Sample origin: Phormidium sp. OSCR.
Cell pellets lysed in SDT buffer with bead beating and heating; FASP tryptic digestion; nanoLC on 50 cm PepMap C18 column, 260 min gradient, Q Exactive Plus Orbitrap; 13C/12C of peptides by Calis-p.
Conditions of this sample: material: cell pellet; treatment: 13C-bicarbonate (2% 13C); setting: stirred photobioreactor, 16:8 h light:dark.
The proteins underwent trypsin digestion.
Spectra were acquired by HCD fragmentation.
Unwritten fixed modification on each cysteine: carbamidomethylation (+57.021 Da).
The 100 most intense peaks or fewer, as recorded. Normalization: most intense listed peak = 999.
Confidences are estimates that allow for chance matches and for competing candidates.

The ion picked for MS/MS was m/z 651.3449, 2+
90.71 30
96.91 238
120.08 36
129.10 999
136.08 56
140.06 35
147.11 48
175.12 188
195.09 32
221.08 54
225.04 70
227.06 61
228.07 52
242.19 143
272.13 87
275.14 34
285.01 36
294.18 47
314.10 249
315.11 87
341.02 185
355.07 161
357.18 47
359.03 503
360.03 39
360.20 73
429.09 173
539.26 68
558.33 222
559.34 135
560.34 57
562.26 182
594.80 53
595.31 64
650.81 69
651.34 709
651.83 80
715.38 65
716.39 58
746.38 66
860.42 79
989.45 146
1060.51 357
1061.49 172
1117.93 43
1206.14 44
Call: IKAENALSDANR [0.99]
PTMs: none | Mass error: +1.3 ppm | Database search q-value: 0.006 | Observed mass: 1300.675 Da | Stretches of unproven order: A6-L7, S8-D9, A10-N11
Peak assignments: y1+ 175.12; b2+ 242.19; y2-NH3+ 272.13; y3+ 360.20; y5+ 562.26; y11++ 594.80; y7+ 746.38; y8+ 860.42; y9+ 989.45; y10+ 1060.51